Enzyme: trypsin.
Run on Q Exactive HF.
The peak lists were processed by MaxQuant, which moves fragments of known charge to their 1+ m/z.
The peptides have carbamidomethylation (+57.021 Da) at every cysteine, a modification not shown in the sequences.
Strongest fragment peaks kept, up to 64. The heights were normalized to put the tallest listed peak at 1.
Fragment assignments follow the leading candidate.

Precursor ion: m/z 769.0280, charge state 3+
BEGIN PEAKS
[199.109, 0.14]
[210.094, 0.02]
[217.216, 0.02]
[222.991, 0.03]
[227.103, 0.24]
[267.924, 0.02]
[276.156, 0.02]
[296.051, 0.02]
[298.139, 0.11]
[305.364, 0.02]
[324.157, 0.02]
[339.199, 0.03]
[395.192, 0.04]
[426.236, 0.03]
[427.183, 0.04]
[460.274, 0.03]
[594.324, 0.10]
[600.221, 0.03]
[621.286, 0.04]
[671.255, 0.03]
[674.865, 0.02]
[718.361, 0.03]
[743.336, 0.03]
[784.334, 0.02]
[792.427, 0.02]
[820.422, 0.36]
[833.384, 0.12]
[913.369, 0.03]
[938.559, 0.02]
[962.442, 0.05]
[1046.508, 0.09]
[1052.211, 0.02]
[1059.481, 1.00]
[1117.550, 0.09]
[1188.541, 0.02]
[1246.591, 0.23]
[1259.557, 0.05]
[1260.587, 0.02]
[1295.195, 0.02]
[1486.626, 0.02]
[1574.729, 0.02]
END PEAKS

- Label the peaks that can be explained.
  276.156 → y2+
460.274 → y4+
718.361 → y6+
833.384 → y7+
962.442 → y8+
1059.481 → y9+
1188.541 → y10+
1259.557 → y11+
743.336 → y13++
426.236 → b4+
594.324 → b6+
820.422 → b8+
1046.508 → b10+
1117.550 → b11+
1246.591 → b12+
621.286 → y11-H2O++
792.427 → a8+
199.109 → internal PE-CO
227.103 → internal PE
298.139 → internal APE
324.157 → internal PEP
395.192 → internal APEP
427.183 → internal EPEA
671.255 → internal PEDEEA

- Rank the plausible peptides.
  KAPEPAPEPEAEPEDEEALEK, 99%